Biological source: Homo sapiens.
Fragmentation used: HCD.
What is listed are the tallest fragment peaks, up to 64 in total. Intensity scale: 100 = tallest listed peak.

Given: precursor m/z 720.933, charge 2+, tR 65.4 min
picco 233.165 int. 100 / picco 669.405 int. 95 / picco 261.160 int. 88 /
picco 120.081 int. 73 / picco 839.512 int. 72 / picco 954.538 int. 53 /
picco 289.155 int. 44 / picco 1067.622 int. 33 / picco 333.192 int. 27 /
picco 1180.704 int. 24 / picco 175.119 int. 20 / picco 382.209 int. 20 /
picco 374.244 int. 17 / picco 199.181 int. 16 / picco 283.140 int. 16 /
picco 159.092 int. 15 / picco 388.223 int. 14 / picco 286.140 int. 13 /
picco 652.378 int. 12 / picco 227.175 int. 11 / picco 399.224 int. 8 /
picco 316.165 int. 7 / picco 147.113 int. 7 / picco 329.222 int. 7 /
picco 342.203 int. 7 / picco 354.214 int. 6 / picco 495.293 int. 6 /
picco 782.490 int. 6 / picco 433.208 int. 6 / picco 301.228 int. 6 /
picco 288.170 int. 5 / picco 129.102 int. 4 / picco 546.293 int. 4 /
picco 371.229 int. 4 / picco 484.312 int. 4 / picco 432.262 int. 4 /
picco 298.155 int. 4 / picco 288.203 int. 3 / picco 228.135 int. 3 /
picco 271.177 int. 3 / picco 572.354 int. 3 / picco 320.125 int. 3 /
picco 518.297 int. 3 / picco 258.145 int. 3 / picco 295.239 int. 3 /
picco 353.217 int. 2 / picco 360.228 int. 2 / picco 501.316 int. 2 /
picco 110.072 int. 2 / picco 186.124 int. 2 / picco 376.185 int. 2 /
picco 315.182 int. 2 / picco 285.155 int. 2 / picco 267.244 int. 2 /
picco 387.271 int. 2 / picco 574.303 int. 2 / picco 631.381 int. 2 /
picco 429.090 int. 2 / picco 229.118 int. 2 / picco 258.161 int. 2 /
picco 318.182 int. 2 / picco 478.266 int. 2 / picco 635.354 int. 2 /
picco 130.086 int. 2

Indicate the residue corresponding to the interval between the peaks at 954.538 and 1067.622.
The gap equals 113.084 and corresponds to leucine or isoleucine (L/I), which has a residue mass of 113.084.

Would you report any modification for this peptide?
No reportable modification.

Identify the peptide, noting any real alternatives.
FILLDGIPANVIR [99%]

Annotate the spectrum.
175.119: y1 +R
288.203: y2 +I
387.271: y3 +V
501.316: y4 +N
572.354: y5 +A
669.405: y6 +P
782.490: y7 +I
839.512: y8 +G
954.538: y9 +D
1067.622: y10 +L
1180.704: y11 +L
261.160: b2 +FI
374.244: b3 +L
271.177: y2-NH3
652.378: y6-NH3
233.165: a2
199.181: internal IL-CO
227.175: internal IL
229.118: internal LD
283.140: internal PAN
285.155: internal ANV
286.140: internal LDG
342.203: internal LLD
382.209: internal PANV
399.224: internal LLDG
495.293: internal PANVI
120.081: immonium F